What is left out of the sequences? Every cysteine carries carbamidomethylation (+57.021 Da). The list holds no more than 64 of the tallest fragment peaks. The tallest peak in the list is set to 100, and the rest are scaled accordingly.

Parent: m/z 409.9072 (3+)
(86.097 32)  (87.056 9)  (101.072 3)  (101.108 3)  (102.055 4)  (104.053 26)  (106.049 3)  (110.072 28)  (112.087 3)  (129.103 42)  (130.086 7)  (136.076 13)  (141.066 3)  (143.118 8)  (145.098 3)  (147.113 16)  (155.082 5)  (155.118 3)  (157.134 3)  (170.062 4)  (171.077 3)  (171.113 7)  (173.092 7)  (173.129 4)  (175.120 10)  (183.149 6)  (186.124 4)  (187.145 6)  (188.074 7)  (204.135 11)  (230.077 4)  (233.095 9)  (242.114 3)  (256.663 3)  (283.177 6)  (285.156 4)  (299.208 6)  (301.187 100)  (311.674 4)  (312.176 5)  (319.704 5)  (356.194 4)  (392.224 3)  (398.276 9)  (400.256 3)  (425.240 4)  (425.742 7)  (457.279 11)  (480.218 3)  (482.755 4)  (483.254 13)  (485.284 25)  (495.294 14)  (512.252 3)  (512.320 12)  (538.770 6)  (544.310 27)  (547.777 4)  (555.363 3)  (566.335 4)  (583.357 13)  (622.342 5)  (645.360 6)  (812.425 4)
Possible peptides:
- KVAVNATSGVPGK	very high, 99%
Elemental formula: C53H94N16O17
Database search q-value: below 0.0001
Source protein: ATP synthase subunit a (atpB, Q7NA89)
Position in protein: 65-77
Precursor neutral mass: 1226.700 Da
Order not shown by the fragments: K1-A3
Identified fragments: 147.113 (y1) | 204.135 (y2) | 301.187 (y3) | 400.256 (y4) | 457.279 (y5) | 544.310 (y6) | 645.360 (y7) | 299.208 (b3) | 398.276 (b4) | 512.320 (b5) | 256.663 (b5++) | 583.357 (b6) | 129.103 (y1-H2O) | 130.086 (y1-NH3) | 186.124 (y2-H2O) | 812.425 (y9-H2O) | 495.294 (b5-NH3) | 566.335 (b6-NH3) | 283.177 (b6-H2O++) | 101.108 (a1) | 555.363 (a6) | 143.118 (int. VA-CO) | 145.098 (int. AT-CO) | 155.082 (int. PG) | 171.113 (int. VA) | 173.092 (int. AT) | 285.156 (int. AVN) | 356.194 (int. AVNA) | 87.056 (N immonium)

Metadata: Taxonomy: Photorhabdus laumondii. Digest: trypsin. The measurements were made on Q Exactive.